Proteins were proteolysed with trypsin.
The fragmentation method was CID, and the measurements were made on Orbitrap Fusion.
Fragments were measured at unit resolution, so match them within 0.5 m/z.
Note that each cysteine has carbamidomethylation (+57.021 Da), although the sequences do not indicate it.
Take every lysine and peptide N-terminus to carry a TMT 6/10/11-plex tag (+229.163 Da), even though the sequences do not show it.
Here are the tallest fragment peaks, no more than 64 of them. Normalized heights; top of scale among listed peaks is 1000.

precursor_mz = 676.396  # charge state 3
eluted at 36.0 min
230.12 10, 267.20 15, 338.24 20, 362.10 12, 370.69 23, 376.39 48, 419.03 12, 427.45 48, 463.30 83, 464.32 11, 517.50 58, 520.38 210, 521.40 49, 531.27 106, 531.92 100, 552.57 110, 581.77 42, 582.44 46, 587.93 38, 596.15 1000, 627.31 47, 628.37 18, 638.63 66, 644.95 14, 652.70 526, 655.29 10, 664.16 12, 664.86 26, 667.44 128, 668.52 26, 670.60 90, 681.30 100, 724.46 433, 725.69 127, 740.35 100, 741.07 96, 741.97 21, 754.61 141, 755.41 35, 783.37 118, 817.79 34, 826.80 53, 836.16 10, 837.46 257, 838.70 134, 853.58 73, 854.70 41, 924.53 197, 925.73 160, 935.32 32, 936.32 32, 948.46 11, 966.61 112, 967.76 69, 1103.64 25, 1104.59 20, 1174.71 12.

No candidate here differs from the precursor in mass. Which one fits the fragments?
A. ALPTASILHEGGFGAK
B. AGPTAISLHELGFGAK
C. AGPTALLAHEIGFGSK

Answer: C

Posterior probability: 99%
Identified fragments:
376.39 y1
463.30 y2
464.32 y2 13C
520.38 y3
521.40 y3 13C
531.27 b9 2+
552.57 y8 2+
587.93 y9 2+
596.15 b10 2+
627.31 b5
628.37 b5 13C
652.70 b11 2+
667.44 y4
668.52 y4 13C
670.60 p-H2O 3+
681.30 b12 2+
724.46 y5
740.35 b6
754.61 b13 2+
783.37 b14 2+
837.46 y6
853.58 b7
854.70 b7 13C
924.53 b8
966.61 y7
967.76 y7 13C
1103.64 y8
1104.59 y8 13C
1174.71 y9